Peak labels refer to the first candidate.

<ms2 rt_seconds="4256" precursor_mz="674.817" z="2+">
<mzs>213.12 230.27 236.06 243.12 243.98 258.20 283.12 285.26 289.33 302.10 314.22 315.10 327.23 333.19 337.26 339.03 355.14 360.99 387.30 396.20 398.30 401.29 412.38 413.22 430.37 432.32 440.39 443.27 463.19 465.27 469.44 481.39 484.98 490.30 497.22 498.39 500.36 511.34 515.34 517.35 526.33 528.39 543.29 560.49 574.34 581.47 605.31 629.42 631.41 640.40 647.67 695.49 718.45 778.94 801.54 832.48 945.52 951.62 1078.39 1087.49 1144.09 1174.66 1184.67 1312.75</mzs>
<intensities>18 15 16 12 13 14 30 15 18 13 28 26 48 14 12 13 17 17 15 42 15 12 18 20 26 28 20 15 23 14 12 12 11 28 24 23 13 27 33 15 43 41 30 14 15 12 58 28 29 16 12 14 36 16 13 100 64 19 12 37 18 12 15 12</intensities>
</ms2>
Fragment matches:
mz,ion
490.30,y4
605.31,y5
718.45,y6
832.48,y7
945.52,y8
1087.49,y10
333.19,b3
517.35,b5
631.41,b6
1174.66,b11
Putative peptide: C(cam)TAALNIDEEGR [very strong]
Theoretical neutral mass: 1347.6089 Da
Share of listed intensity explained: 27%
Residues the ladder does not order: C1-T2, E9-G11

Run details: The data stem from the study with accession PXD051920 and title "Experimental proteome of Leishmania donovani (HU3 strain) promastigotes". Material from Leishmania donovani was analysed. Experimental condition: strain: HU3; material: promastigote cells; time: mid-logarithmic growth phase; medium: RPMI with 10% fetal bovine serum and hemin. enzyme=trypsin. Tandem mass spectra were obtained on LTQ Orbitrap Velos. Expect fragment mass errors of up to 0.5 m/z.